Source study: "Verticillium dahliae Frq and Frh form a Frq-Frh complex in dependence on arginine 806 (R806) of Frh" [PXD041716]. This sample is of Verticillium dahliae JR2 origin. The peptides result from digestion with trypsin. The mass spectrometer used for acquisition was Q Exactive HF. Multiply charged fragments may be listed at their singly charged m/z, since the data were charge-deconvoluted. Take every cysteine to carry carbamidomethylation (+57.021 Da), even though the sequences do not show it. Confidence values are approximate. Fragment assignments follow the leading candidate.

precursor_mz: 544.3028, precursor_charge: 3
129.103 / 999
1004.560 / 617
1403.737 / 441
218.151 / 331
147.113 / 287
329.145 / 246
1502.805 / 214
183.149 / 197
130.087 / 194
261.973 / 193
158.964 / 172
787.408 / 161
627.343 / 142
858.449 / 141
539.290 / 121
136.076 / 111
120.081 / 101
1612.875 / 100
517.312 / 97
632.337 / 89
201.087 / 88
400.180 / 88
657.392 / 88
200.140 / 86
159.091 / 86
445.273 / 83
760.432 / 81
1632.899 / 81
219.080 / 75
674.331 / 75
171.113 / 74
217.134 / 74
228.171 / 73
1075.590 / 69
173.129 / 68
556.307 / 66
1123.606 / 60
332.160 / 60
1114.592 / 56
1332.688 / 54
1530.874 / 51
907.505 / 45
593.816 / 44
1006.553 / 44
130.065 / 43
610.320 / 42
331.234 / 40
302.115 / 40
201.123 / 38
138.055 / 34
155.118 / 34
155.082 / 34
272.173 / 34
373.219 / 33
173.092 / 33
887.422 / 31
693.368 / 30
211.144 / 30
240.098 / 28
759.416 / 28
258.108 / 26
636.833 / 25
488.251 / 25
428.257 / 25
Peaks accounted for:
mz,ion
147.113,y1 +K
218.151,y2 +A
331.234,y3 +I
517.312,y4 +W
632.337,y5 +D
760.432,y6 +K
907.505,y7 +F
1004.560,y8 +P
1075.590,y9 +A
1332.688,y11 +EQ
1403.737,y12 +A
1502.805,y13 +V
228.171,b2 +KV
428.257,b4 +AE
556.307,b5 +Q
627.343,b6 +A
1114.592,b10
129.103,y1-H2O
130.087,y1-NH3
200.140,y2-H2O
201.123,y2-NH3
593.816,y10-NH3++
693.368,y12-H2O++
211.144,b2-NH3
539.290,b5-NH3
610.320,b6-NH3
171.113,int(VA)
173.092,int(AE-CO)
201.087,int(AE)
240.098,int(EQ-H2O)
258.108,int(EQ)
302.115,int(DW)
329.145,int(AEQ)
400.180,int(AEQA)
488.251,int(PFKD)
674.331,int(PFKDW)
787.408,int(PFKDWI)
120.081,imm(F)
159.091,imm(W)
Peptide matches:
1. KVAEQAPFKDWIAK - secure, 99%
Mods: none
Error: -0.8 ppm
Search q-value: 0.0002
Protein match: Glucose-methanol-choline oxidoreductase N-terminal domain-containing protein (BJF96_g7313, A0A2J8FBV7)
Location: 440-453
Taxon: Verticillium dahliae
Neutral mass: 1629.887 Da